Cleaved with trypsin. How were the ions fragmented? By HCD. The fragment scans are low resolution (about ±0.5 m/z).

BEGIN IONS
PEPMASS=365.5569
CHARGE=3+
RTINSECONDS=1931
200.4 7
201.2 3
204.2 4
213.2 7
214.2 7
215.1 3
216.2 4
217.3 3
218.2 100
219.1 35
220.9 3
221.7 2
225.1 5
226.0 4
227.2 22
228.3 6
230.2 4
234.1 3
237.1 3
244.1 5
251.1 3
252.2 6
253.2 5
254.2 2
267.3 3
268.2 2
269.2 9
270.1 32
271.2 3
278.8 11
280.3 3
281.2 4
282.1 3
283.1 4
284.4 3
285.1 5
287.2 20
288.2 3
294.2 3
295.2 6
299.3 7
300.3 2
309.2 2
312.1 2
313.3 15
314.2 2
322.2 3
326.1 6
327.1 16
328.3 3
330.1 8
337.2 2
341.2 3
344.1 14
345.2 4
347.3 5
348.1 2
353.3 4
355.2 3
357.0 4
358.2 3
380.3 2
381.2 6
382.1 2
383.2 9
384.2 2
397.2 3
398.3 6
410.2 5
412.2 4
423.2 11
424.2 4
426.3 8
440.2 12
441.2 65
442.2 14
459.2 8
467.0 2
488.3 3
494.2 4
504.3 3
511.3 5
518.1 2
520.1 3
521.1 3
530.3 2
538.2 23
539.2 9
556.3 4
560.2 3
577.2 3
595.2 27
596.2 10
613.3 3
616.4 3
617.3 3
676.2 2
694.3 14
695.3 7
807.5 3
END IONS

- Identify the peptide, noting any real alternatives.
  GVLLVGPPGTGK [90%]

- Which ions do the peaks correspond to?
  204.2 (y2), 270.1 (b3 or b6^2+), 278.8 (y6^2+), 287.2 (y3-18), 344.1 (y4-18), 383.2 (b4), 384.2 (b4 13C), 441.2 (y5-18), 442.2 (y5-18 13C), 459.2 (y5), 556.3 (y6), 613.3 (y7), 694.3 (y8-18), 695.3 (y8-18 13C)

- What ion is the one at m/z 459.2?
  The ion at m/z 459.2 is y5, corresponding to the last 5 residues (PGTGK), charge 1+.